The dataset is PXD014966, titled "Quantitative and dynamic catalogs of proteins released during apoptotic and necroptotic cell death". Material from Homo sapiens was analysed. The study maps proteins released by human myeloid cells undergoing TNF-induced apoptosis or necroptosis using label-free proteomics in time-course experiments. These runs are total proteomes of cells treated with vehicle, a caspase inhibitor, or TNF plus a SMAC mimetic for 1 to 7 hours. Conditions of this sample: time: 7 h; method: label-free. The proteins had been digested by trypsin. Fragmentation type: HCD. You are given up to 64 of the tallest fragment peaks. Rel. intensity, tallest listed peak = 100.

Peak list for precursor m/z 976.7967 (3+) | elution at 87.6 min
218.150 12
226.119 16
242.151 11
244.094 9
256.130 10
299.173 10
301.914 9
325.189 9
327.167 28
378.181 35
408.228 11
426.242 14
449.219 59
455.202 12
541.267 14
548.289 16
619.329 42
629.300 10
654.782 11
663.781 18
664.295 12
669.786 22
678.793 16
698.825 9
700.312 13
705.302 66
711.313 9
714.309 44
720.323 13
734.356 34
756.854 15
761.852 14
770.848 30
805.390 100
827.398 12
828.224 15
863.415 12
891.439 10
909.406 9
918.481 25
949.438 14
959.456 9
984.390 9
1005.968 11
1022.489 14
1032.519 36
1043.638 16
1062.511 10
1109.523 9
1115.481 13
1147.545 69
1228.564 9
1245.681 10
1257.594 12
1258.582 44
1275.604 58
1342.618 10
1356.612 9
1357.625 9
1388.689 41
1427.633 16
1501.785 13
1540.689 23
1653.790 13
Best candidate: TPGAVN[Deamidated]AC[Carbamidomethyl]HLSC[Carbamidomethyl]SALLQDNIADAVAC[Carbamidomethyl]AK
P(correct): 98%
Other possibilities: nothing close
Modifications: deamidation on N6, carbamidomethylation on C8, carbamidomethylation on C12 and carbamidomethylation on C26; Formula: C120H198N36O43S3; Error: +3.7 ppm; Matched intensity: 82%; Bond coverage: 21 of 27; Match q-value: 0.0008; From protein: Lysozyme C (LYZ, P61626); Organism: Homo sapiens; Neutral mass: 2927.368 Da; Stretches of unproven order: T1-G3, A7-H9, C12-S13, A27-K28
Peak annotations: 218.150 is y2 +AK, 378.181 is y3 +C[Carbamidomethyl], 449.219 is y4 +A, 548.289 is y5 +V, 619.329 is y6 +A, 734.356 is y7 +D, 805.390 is y8 +A, 918.481 is y9 +I, 1032.519 is y10 +N, 1147.545 is y11 +D, 1275.604 is y12 +Q, 1388.689 is y13 +L, 1501.785 is y14 +L, 256.130 is b3 +TPG, 327.167 is b4 +A, 426.242 is b5 +V, 541.267 is b6 +N[Deamidated], 909.406 is b9 +AC[Carbamidomethyl]H, 455.202 is b9(2+), 1022.489 is b10 +L, 1109.523 is b11 +S, 678.793 is b13(2+) +C[Carbamidomethyl]S, 1427.633 is b14 +A, 714.309 is b14(2+), 1540.689 is b15 +L, 770.848 is b15(2+), 1653.790 is b16 +L, 827.398 is b16(2+), 891.439 is b17(2+) +Q, 1005.968 is b19(2+) +DN, 1062.511 is b20(2+) +I, 1257.594 is y12-18, 1258.582 is y12-17, 629.300 is y12-18(2+), 1356.612 is y26-18(2+), 408.228 is b5-18, 669.786 is b13-18(2+), 705.302 is b14-18(2+), 761.852 is b15-18(2+), 299.173 is a4, 226.119 is internal-PGA, 242.151 is internal-LQ, 244.094 is internal-QD, 325.189 is internal-PGAV